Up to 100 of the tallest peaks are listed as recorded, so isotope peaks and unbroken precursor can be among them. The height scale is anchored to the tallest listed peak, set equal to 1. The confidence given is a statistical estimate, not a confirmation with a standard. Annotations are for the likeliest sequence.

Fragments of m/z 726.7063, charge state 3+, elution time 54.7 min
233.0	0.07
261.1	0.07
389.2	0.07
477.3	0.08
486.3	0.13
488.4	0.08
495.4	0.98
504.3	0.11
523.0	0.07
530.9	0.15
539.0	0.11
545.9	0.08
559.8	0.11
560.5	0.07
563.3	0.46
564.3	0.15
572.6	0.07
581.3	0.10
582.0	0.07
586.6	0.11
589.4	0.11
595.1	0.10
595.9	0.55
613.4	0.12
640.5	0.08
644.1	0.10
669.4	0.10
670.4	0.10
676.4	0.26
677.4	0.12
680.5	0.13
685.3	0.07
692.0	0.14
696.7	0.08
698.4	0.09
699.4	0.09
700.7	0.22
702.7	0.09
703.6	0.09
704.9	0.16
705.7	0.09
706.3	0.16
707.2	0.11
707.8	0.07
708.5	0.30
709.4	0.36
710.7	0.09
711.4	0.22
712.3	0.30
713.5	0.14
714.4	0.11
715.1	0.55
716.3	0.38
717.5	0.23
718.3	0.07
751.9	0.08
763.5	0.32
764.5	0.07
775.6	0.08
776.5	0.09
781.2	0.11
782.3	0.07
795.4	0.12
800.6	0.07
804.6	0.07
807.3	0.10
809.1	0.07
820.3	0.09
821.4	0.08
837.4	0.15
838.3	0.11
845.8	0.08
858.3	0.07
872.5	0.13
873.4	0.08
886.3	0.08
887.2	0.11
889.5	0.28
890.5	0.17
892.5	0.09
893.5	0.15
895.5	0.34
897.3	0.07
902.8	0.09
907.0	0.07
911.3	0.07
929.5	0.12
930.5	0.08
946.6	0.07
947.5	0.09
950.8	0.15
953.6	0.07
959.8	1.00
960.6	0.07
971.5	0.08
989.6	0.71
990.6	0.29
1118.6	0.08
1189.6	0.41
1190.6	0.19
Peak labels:
- y3, 389.2
- y4, 488.4
- y5, 589.4
- y6, 676.4
- y7, 763.5
- y8, 892.5
- y10^2, 530.9
- y14^2, 781.2
- y17^2, 959.8
- b2, 261.1
- b9, 1118.6
- b9^2, 559.8
- b11^2, 644.1
- b12^2, 708.5
- b13^2, 751.9
- b14^2, 795.4
- b12-H2O^2, 699.4
- a4, 477.3
- y9^2 or b8^2, 495.4
- y9 or b8, 989.6
- y11 or b10, 1189.6
- y6 iso1, 677.4
- y7 iso1, 764.5
Best match: FIEDLRSQEAPESSTVTLR 0.99
PTMs: none | Error: +0.3 ppm | Intensity explained: 34% | Protein: Obscurin (Obscn, A2AAJ9) | Protein's organism: Mus musculus | Neutral mass: 2177.097 Da

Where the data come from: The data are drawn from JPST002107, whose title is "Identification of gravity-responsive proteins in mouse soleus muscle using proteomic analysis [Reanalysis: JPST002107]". Taxonomy: Mus musculus. Recorded for this sample: strain: C57BL/6J; material: soleus muscle; treatment: hindlimb unloading. The peptides result from digestion with trypsin. Acquired on LTQ Orbitrap Elite. MS2 resolution: low (0.5 m/z tolerance).